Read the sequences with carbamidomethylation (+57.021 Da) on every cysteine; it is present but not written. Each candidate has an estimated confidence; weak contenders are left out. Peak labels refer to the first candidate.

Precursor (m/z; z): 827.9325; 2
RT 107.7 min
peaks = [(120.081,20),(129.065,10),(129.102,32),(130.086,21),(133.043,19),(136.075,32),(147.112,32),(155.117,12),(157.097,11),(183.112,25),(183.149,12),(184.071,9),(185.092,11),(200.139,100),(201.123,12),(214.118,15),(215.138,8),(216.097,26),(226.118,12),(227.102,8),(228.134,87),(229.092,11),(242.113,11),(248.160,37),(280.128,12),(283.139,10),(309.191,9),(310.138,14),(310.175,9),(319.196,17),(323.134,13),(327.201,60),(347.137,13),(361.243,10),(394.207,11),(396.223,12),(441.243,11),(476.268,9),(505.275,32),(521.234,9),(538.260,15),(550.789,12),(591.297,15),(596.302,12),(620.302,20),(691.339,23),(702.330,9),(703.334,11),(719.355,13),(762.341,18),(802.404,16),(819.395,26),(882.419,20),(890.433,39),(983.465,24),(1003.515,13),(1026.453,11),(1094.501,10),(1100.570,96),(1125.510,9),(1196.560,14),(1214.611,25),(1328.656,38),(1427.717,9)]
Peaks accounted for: 129.102: y1-H2O, 130.086: y1-NH3, 147.112: y1, 200.139: a2, 214.118: int(VN), 228.134: b2, 229.092: int(NN), 248.160: y2, 309.191: b3-H2O, 310.175: b3-NH3, 319.196: y3, 327.201: b3, 396.223: int(NPLA), 441.243: b4, 505.275: y4, 538.260: b5-NH3, 550.789: y10++, 596.302: int(PLAQAD), 620.302: y5, 691.339: y6, 819.395: y7, 890.433: y8, 1003.515: y9, 1100.570: y10, 1214.611: y11, 1328.656: y12, 1427.717: y13
Rank 1: NLVNNPLAQADWATK
Estimated confidence: 99%
Modified residues: none
Calculated monoisotopic mass: 1653.8475 Da
Explained intensity: 61%
Backbone bonds with an ion: 13 of 14
Protein's organism: Sparus aurata
Order not shown by the fragments: N1-L2

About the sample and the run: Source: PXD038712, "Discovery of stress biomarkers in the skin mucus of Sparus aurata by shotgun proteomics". The biological source of the sample is Sparus aurata. Experimental condition: material: skin mucus; treatment: hypoxia. Digestion protease: trypsin. Instrument = Q Exactive.